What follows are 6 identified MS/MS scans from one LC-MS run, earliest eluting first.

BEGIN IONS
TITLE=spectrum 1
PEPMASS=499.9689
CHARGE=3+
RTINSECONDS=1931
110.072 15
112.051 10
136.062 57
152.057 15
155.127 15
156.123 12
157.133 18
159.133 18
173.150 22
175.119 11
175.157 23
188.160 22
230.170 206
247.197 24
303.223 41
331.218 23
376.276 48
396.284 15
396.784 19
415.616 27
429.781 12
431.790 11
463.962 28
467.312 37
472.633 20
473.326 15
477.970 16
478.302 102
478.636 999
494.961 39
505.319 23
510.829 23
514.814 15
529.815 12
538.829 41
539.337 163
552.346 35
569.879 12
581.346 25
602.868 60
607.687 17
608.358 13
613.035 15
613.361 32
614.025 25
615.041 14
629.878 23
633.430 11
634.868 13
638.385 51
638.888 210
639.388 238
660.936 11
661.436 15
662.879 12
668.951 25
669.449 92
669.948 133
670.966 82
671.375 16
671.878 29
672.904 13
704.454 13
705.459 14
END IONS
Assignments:
- y1, 376.276
- y2, 505.319
- y3(2+), 431.790
- y4(2+), 467.312
- y5(2+), 510.829
- b1, 331.218
- a1, 303.223
- precursor-64(3+), 478.636
- cleaved tag, 230.170
Shortlist:
- (+229.16)-TM(+15.99)SAK(+229.16)EK(+229.16), very likely
Modified residues: a TMT 6/10/11-plex tag on the N-terminus, oxidation on M2, a TMT 6/10/11-plex tag on K5 and a TMT 6/10/11-plex tag on K7
Molecular formula: C56[13C]12H119N12[15N]3O19S
Intensity explained: 41%
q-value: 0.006
Neutral mass: 1496.885 Da

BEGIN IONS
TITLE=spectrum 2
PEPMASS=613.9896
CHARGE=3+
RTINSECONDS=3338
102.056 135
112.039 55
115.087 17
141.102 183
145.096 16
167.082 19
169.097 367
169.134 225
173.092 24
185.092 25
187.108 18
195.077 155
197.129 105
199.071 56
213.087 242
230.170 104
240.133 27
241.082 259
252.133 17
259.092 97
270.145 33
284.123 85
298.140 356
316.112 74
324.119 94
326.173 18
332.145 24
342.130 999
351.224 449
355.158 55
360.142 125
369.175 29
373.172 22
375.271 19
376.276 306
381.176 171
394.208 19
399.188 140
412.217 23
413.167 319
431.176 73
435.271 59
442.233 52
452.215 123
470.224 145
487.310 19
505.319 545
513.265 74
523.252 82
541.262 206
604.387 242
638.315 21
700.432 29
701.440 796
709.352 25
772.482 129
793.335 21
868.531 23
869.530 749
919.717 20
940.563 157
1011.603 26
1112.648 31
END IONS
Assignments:
- y1, 376.276
- y2, 505.319
- y3, 604.387
- y4, 701.440
- y4(2+), 351.224
- y5, 772.482
- y6, 869.530
- y6(2+), 435.271
- y7, 940.563
- y8, 1011.603
- y9, 1112.648
- b2, 259.092
- b3, 360.142
- b4, 431.176
- y2-18, 487.310
- b2-18, 241.082
- b3-18, 342.130
- b4-18, 413.167
- a1, 102.056
- a3, 332.145
- int AP-28, 141.102
- int TA-28, 145.096
- int AP, 169.097
- int PV-28, 169.134
- int TA, 173.092
- int PV, 197.129
- int APA, 240.133
- int TAP-18, 252.133
- int TAP, 270.145
- int PAE, 298.140
- int PVE, 326.173
- int APAE, 369.175
- int AETA, 373.172
- int ETAP, 399.188
- int PAETA, 470.224
- int PAETAA, 541.262
- cleaved tag, 230.170
Shortlist:
- (+42.01)-SETAPAETAAPAPVEK(+229.16), near certain
Modified residues: acetylation on the N-terminus and a TMT 6/10/11-plex tag on K16
Molecular formula: C77[13C]4H131N18[15N]O29
Intensity explained: 83%
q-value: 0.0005
Neutral mass: 1838.947 Da

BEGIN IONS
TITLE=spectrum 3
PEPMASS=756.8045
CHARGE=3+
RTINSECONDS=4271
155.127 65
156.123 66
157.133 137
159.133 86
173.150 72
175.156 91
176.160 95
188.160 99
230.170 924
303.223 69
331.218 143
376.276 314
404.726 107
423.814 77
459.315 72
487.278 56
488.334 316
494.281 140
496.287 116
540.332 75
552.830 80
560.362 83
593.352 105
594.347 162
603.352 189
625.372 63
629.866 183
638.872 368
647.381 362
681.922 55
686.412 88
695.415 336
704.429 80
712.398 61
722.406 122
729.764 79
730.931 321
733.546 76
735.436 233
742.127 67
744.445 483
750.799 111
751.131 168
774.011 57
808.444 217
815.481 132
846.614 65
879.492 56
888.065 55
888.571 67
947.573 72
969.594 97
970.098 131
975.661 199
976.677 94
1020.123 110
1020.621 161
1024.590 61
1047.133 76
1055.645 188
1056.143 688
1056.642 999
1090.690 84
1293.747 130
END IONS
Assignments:
- y1, 376.276
- y2, 733.546
- y3, 846.614
- y3(2+), 423.814
- y4, 975.661
- y4(2+), 488.334
- y5, 1090.690
- y7(2+), 774.011
- y9(2+), 888.065
- y10(2+), 969.594
- b1, 331.218
- b2, 494.281
- b3, 593.352
- b4, 722.406
- b5(2+), 540.332
- b7, 1293.747
- b7(2+), 647.381
- b7-17(2+), 638.872
- a1, 303.223
- precursor-18(3+), 750.799
- precursor-17(3+), 751.131
- cleaved tag, 230.170
- y9(2+) M+1, 888.571
- y10(2+) M+1, 970.098
Shortlist:
- (+229.16)-TYVEK(+229.16)VDELK(+229.16)K(+229.16), near certain
Modified residues: a TMT 6/10/11-plex tag on the N-terminus, a TMT 6/10/11-plex tag on K5, a TMT 6/10/11-plex tag on K10 and a TMT 6/10/11-plex tag on K11
Molecular formula: C93[13C]16H182N18[15N]4O28
Intensity explained: 40%
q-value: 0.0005
Neutral mass: 2267.392 Da

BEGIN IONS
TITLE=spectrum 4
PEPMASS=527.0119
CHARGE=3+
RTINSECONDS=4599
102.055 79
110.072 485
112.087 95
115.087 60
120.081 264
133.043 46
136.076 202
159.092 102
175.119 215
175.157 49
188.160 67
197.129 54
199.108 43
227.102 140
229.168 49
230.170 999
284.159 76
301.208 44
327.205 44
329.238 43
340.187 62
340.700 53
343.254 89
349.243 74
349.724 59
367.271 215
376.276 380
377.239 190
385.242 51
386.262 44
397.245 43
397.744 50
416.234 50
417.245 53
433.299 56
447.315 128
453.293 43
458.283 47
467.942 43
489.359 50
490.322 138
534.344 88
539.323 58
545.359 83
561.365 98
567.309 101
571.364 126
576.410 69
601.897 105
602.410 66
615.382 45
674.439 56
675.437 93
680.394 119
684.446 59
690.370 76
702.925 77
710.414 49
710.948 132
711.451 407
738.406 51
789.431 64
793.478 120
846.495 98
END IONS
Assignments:
- y1, 376.276
- y2(2+), 367.271
- y4(2+), 453.293
- y6(2+), 545.359
- y7(2+), 601.897
- b1, 377.239
- b2, 490.322
- b3, 561.365
- b4, 674.439
- b6, 846.495
- a1, 349.243
- immonium F, 120.081
- cleaved tag, 230.170
Shortlist:
- (+229.16)-FLALGDK(+229.16)K(+229.16), near certain
Modified residues: a TMT 6/10/11-plex tag on the N-terminus, a TMT 6/10/11-plex tag on K7 and a TMT 6/10/11-plex tag on K8
Molecular formula: C66[13C]12H130N13[15N]3O17
Intensity explained: 38%
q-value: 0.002
Neutral mass: 1578.014 Da

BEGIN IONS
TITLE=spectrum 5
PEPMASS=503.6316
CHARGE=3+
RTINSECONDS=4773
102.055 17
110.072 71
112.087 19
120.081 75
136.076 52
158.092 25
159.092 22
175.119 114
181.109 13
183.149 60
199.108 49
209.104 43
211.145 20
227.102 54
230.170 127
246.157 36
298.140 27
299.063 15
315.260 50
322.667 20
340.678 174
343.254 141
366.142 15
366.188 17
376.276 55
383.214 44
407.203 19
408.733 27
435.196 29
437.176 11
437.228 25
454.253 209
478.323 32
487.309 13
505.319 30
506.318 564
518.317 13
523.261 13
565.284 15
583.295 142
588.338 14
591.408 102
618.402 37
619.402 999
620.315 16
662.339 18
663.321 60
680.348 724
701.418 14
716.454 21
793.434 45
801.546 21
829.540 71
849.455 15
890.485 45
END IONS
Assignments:
- y1, 175.119
- y2, 246.157
- y3, 383.214
- y4, 454.253
- y5, 583.295
- y6, 680.348
- y6(2+), 340.678
- y7, 793.434
- y8, 890.485
- b1, 343.254
- b2, 506.318
- b3, 619.402
- b4, 716.454
- b5, 829.540
- y1-17, 158.092
- y3-17, 366.188
- y4-17, 437.228
- y5-18, 565.284
- y6-18, 662.339
- y6-17, 663.321
- a1, 315.260
- a2, 478.323
- a3, 591.408
- a5, 801.546
- int AH-28, 181.109
- int IP-28, 183.149
- int PE-28, 199.108
- int AH, 209.104
- int IP, 211.145
- int PE, 227.102
- int PEA, 298.140
- int PEAH, 435.196
- immonium E, 102.055
- immonium H, 110.072
- immonium R-17, 112.087
- immonium Y, 136.076
- cleaved tag, 230.170
Shortlist:
- (+229.16)-IYIPLPEAHAR, near certain
Modified residues: a TMT 6/10/11-plex tag on the N-terminus
Molecular formula: C68[13C]4H114N17[15N]O17
Intensity explained: 91%
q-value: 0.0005
Neutral mass: 1507.873 Da

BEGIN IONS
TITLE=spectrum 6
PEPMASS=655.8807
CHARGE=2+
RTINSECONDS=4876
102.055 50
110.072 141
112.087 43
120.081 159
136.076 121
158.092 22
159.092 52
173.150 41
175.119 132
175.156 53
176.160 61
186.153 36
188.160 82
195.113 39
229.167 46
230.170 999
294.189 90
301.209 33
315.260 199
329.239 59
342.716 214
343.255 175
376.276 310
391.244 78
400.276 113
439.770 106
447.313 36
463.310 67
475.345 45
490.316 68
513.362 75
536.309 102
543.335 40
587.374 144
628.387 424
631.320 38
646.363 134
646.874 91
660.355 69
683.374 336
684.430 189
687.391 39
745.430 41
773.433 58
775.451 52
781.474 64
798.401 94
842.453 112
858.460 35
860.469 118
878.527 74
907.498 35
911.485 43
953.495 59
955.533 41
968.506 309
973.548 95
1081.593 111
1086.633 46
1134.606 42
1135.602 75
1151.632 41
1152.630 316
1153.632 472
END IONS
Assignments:
- y1, 376.276
- y2, 536.309
- y3, 683.374
- y4, 798.401
- y5, 911.485
- y6, 968.506
- b1, 343.255
- b2, 400.276
- b3, 513.362
- b4, 628.387
- b5, 775.451
- a1, 315.260
- precursor-18(2+), 646.874
- immonium F, 120.081
- cleaved tag, 230.170
Shortlist:
- (+229.16)-IGLDFC(+57.02)K(+229.16), near certain
Modified residues: a TMT 6/10/11-plex tag on the N-terminus, carbamidomethylation on C6 and a TMT 6/10/11-plex tag on K7
Molecular formula: C54[13C]8H101N11[15N]2O15S
Intensity explained: 45%
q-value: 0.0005
Neutral mass: 1309.747 Da

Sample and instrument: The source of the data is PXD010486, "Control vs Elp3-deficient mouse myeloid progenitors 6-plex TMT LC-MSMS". The sample material stems from Mus musculus. Digest: trypsin. Instrument of acquisition: Q Exactive.